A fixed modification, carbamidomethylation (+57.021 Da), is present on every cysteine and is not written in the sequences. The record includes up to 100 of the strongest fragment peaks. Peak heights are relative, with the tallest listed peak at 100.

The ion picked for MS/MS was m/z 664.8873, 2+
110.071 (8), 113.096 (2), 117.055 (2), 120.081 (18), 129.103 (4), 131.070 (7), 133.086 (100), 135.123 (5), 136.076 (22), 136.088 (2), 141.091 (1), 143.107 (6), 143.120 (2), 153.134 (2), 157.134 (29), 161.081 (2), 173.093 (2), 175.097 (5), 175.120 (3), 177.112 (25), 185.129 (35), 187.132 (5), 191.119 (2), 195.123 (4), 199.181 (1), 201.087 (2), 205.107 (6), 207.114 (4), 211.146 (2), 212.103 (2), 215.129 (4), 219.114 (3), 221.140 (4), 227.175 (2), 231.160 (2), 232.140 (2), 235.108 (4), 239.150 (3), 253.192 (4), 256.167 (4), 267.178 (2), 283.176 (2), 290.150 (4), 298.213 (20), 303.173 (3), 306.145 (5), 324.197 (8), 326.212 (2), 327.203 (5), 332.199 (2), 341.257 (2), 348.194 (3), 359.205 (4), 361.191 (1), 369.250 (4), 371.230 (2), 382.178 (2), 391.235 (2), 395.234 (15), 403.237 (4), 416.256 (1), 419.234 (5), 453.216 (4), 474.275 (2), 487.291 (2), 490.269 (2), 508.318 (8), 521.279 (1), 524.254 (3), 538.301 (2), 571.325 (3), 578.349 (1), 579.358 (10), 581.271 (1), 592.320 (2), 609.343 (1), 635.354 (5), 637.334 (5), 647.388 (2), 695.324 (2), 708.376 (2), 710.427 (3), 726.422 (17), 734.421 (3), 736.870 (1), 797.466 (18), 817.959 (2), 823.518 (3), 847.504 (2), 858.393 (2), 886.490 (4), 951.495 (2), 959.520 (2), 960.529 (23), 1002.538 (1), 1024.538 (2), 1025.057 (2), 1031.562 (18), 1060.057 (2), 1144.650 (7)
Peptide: ALLAYAFALAGNK(+6) [very strong, 99%]
PTMs: a heavy SILAC label on K13
Molecular formula: C57[13C]6H99N15O16
Precursor mass error: +0.4 ppm
Backbone bonds with an ion: 11 of 12
Observed mass: 1327.760 Da
Residues the ladder does not order: A1-L2
Marked peaks:
b2: 185.129
a2: 157.134
y9: 960.529
immonium Y: 136.076
b3: 298.213
immonium F: 120.081
y8: 797.466
y10: 1031.562
y7: 726.422
y4: 395.234
y6: 579.358
y3: 324.197
y5: 508.318
y11: 1144.650
y1-H2O: 135.123
int. AYA: 306.145
b4: 369.250
int. AY: 235.108
int. AFA: 290.150
int. ALA: 256.167
int. AY-CO: 207.114
int. AYAF: 453.216
int. AFAL: 403.237
int. LAY: 348.194
int. AF: 219.114
y2: 267.178
y1: 153.134
int. AF-CO: 191.119
int. LL: 227.175
a4: 341.257
int. YAF: 382.178
int. FAL: 332.199
int. LL-CO: 199.181

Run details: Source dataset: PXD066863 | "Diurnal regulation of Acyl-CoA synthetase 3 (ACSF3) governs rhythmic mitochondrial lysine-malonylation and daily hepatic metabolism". Sampled organism(s): Mus musculus. Experimental condition: material: liver; genotype: Acsf3 knockdown (sh-Acsf3); time: 21 hour; extract: anti-malonyl-lysine antibody enrichment; spike-in: heavy SILAC liver reference mix. Protease for the digest: trypsin. Acquired on Orbitrap Exploris 480 with HCD.